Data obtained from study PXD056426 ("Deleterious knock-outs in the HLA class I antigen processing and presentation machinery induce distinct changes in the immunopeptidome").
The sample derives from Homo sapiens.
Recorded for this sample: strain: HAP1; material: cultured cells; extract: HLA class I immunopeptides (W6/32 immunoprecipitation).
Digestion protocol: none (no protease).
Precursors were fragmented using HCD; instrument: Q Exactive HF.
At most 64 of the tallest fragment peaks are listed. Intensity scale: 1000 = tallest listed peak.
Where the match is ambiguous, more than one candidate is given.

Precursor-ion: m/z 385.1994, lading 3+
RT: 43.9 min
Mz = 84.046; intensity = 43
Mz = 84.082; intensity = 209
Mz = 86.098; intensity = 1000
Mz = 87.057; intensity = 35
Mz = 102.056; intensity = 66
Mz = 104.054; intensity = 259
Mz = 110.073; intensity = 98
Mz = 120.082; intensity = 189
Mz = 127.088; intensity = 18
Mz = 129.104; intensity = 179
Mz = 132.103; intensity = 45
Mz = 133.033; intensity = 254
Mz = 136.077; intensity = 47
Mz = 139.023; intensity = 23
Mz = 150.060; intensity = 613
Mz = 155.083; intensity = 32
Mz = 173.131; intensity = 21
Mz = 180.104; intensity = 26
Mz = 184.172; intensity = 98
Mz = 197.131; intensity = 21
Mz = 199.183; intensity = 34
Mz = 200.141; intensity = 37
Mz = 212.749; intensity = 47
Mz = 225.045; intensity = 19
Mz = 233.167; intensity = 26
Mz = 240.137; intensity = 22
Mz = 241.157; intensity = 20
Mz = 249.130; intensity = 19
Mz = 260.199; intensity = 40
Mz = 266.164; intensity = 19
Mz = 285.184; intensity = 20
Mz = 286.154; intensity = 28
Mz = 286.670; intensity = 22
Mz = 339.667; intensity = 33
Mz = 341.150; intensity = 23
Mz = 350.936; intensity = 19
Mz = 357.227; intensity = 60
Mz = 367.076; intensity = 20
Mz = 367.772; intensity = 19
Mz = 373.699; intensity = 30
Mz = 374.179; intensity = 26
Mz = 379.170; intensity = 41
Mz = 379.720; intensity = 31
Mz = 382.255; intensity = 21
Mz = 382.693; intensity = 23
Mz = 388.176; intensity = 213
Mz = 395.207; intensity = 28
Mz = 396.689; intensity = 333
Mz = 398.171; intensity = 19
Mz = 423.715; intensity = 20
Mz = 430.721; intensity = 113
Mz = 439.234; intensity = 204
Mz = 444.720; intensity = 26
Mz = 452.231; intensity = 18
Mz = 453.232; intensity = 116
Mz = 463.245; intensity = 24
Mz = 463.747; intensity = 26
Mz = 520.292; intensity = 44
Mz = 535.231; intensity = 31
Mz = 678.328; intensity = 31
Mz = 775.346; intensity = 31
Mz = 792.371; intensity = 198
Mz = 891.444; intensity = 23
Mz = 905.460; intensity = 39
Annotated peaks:
- y1 +M, 150.060
- y2 +V, 249.130
- b3 +KEH, 395.207
- b4 +G, 452.231
- b6 +PE, 678.328
- b6²⁺, 339.667
- b7 +N, 792.371
- b7²⁺, 396.689
- b8 +I, 905.460
- b8²⁺, 453.232
- b2-H2O, 240.137
- b7-NH3, 775.346
- b7-NH3²⁺, 388.176
- b8-NH3²⁺, 444.720
- internal GP-CO, 127.088
- internal GP, 155.083
- internal PEN, 341.150
- internal GPEN, 398.171
- E-H2O immonium, 84.046
- K-NH3 immonium, 84.082
- L/I immonium, 86.098
- N immonium, 87.057
- E immonium, 102.056
- M immonium, 104.054
- H immonium, 110.073
Suggested sequence: KEHGPENIVM (99%)
Formula: C49H80N14O16S; Mass error: +14.4 ppm; Cleavages seen: 6 of 9; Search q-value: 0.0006; Measured neutral mass: 1152.576 Da; Order taken from the database: K1-H3, P5-E6